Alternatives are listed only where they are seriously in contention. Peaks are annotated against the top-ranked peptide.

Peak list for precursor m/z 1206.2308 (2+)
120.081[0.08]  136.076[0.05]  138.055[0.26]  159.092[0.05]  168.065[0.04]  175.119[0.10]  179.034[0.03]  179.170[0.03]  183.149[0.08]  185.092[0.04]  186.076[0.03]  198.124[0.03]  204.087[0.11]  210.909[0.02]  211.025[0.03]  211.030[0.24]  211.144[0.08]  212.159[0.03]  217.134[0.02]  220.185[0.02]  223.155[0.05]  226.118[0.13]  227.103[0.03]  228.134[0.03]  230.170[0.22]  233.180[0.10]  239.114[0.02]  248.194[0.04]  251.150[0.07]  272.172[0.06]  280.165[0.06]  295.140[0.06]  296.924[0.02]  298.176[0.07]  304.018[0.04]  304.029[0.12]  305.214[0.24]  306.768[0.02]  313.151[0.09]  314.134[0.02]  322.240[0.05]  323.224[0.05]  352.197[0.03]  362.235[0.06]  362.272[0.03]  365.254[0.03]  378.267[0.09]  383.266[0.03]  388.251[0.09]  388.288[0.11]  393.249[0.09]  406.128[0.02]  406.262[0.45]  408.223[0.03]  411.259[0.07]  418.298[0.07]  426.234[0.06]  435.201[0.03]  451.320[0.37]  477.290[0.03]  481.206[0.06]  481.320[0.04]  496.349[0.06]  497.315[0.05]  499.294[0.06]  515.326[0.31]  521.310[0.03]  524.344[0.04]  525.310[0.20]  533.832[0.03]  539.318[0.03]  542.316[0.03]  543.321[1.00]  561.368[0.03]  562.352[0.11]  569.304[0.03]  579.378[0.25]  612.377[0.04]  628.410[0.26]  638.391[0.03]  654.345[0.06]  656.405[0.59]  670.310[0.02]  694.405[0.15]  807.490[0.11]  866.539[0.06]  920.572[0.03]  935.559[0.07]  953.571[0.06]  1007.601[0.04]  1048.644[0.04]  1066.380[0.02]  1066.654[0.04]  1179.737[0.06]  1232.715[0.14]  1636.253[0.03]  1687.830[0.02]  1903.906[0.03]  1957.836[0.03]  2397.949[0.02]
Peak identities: y1 +K[+304.2071] = 451.320 | y2 +Q = 579.378 | y3 +D = 694.405 | y4 +L = 807.490 | y5 +L = 920.572 | y6 +S = 1007.601 | y8 +PQ = 1232.715 | b1 +[+304.2071]-T = 406.262 | b2 +H = 543.321 | b3 +L = 656.405 | b5 +PL = 866.539 | b6 +S = 953.571 | b7 +L = 1066.654 | b8 +L = 1179.737 | y2-H2O = 561.368 | y2-NH3 = 562.352 | b2-H2O = 525.310 | b3-H2O = 638.391 | b6-H2O = 935.559 | b7-H2O = 1048.644 | a1 = 378.267 | a2 = 515.326 | a3 = 628.410 | internal-LP-CO = 183.149 | internal-PQ-CO = 198.124 | internal-LP = 211.144 | internal-HL-CO = 223.155 | internal-PQ = 226.118 | internal-HL = 251.150 | internal-PLS-H2O = 280.165 | internal-PQS-H2O = 295.140 | internal-PLS = 298.176 | internal-PQS = 313.151 | internal-LPLS = 411.259 | internal-LPQS = 426.234 | internal-PLSLL = 524.344 | internal-PQSLL = 539.318 | internal-PQSLLD = 654.345 | tag ion = 305.214
Shortlist:
1. [+304.2071]-THLPLSLLPQSLLDQK[+304.2071], 0.99
Formula: C98[13C]14H189N23[15N]4O30
Calculated monoisotopic mass: 2410.4445 Da
Precursor mass error: +1.1 ppm
Backbone bonds with an ion: 13 of 15
Source protein: Sulfotransferase 1A1 (Sult1a1, P17988)
Species: Rattus norvegicus
Neutral mass: 2410.447 Da

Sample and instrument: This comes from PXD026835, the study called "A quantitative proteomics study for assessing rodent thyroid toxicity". The sample comes from Rattus norvegicus. Protease for the digest: trypsin. These are HCD spectra acquired on Q Exactive HF.